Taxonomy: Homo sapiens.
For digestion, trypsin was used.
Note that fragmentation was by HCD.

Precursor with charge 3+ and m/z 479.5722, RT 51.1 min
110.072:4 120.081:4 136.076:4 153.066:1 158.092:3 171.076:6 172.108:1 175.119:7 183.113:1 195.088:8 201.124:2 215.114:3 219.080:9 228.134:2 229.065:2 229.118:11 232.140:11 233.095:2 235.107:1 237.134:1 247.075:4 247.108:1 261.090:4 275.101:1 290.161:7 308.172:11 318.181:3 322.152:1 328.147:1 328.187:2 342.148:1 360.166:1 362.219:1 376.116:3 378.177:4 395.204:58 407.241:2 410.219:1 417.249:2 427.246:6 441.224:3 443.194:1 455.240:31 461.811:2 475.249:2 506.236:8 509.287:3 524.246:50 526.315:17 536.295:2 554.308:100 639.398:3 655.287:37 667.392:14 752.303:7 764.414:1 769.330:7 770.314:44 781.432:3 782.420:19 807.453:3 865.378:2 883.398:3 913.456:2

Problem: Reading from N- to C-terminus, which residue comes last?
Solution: Arginine, i.e. R.

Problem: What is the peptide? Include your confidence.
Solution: HGLFVIN(deam)MEYGR (prob. 99%)

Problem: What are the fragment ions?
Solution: 110.072 H immonium, 120.081 F immonium, 136.076 Y immonium, 158.092 y1-NH3, 175.119 y1, 195.088 b2, 201.124 internal IN(deam)-CO, 215.114 y2-NH3, 219.080 internal N(deam)M-CO, 229.118 internal IN(deam), 232.140 y2, 233.095 internal ME-CO, 247.075 internal N(deam)M, 261.090 internal ME, 290.161 b3-H2O, 308.172 b3, 318.181 internal GLF, 328.147 y5 2+, 328.187 internal VIN(deam), 376.116 internal N(deam)ME, 378.177 y3-NH3, 395.204 y3, 417.249 internal GLFV, 427.246 a4, 455.240 b4, 506.236 y4-H2O, 524.246 y4, 526.315 a5, 536.295 b5-H2O, 554.308 b5, 639.398 a6, 655.287 y5, 667.392 b6, 752.303 y6-H2O, 764.414 b7-H2O, 770.314 y6, 782.420 b7, 883.398 y7, 913.456 b8

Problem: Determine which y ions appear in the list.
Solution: y1, y2, y3, y4, y5, y6 and y7.